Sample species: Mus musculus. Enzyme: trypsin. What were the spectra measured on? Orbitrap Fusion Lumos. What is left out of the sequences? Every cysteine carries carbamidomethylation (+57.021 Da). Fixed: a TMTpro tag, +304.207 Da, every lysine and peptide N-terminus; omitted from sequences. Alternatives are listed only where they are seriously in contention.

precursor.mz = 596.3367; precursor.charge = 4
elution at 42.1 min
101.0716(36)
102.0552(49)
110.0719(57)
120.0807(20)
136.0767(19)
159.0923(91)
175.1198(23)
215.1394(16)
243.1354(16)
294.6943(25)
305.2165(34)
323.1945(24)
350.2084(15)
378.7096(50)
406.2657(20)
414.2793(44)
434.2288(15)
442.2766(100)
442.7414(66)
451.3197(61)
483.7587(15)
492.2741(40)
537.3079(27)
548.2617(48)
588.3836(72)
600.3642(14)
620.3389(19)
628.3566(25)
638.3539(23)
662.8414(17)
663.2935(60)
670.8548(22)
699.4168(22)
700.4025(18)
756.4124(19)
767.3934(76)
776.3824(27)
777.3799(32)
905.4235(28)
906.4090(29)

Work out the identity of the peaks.
y1 = 451.3197, y2 = 588.3836, y2++ = 294.6943, y9++ = 700.4025, b1 = 442.2766, b2 = 628.3566, b3 = 756.4124, b3++ = 378.7096, b4++ = 442.7414, b5++ = 492.2741, b8++ = 670.8548, y3-NH3 = 699.4168, y3-NH3++ = 350.2084, b4-NH3++ = 434.2288, b5-NH3++ = 483.7587, a1 = 414.2793, a2 = 600.3642, int. LE-CO = 215.1394, int. LE = 243.1354, Imm-Q = 101.0716, Imm-E = 102.0552, Imm-H = 110.0719, Imm-W = 159.0923, tag ion = 305.2165

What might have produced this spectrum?
- HWQQVLEDINVQHK, confident
Apparently also in the isolation window: TMTELEIDMNQR (3+), giving y1 = 175.1198, b2 = 537.3079, y4 = 548.2617, b3 = 638.3539, y5 = 663.2935, b4 = 767.3934, y6 = 776.3824, y7 = 905.4235